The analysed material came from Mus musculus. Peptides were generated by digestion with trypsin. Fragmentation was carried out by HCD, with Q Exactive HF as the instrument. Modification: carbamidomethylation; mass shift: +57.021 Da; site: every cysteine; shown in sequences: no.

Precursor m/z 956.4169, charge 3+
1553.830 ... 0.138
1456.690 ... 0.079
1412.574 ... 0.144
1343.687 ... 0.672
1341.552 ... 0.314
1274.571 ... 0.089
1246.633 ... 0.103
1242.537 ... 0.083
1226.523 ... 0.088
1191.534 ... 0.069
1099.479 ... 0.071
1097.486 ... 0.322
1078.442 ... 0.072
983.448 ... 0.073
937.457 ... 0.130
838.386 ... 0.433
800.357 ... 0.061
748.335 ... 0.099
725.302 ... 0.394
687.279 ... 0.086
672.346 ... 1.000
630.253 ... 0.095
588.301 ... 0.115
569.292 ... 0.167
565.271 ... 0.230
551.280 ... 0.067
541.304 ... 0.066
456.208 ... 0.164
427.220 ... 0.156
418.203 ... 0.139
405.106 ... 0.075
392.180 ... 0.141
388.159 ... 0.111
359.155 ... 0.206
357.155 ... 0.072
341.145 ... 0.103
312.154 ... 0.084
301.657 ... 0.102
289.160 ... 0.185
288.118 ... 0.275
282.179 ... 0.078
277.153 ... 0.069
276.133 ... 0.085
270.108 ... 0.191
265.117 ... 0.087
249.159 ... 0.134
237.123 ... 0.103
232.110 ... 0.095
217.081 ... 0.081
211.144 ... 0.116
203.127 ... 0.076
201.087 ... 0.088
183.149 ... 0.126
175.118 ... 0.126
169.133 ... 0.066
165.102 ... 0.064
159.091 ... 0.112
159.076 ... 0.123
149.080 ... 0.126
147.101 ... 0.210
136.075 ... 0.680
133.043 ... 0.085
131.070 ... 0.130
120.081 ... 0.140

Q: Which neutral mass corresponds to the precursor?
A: Using (m/z − 1.00728) × 3, the mass is 2866.229 Da.

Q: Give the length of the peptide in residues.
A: 24 residues.

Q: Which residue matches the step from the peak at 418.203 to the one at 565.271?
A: The match is phenylalanine (F): gap 147.068, residue mass 147.068.

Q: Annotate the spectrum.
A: 175.118 (y1 +R), 289.160 (y2 +N), 418.203 (y3 +E), 565.271 (y4 +F), 725.302 (y5 +C), 838.386 (y6 +L), 937.457 (y7 +V), 1097.486 (y8 +C), 1226.523 (y9 +E), 1341.552 (y10 +N[Deamidated]), 1412.574 (y11 +A), 277.153 (b2 +IY), 392.180 (b3 +D), 588.301 (b5 +PV), 748.335 (b6 +C), 1078.442 (b10), 1191.534 (b11 +I), 1274.571 (b12-H2O), 249.159 (a2), 159.076 (internal GT), 217.081 (internal TD), 237.123 (internal TY-CO), 265.117 (internal TY), 312.154 (internal DPV), 357.155 (internal PVC), 405.106 (internal N[Deamidated]EC), 630.253 (internal PVCGTD), 120.081 (Imm-F), 133.043 (Imm-C(cam)), 136.075 (Imm-Y)

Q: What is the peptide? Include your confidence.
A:
* IYDPVCGTDGITYAN[Deamidated]ECVLCFENR (0.99)

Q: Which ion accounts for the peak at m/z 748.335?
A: m/z 748.335: b6, the first 6 residues (IYDPVC), charge 1+.

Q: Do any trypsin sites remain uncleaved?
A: Missed sites: 0.

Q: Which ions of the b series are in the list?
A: b2, b3, b5, b6, b10 and b11.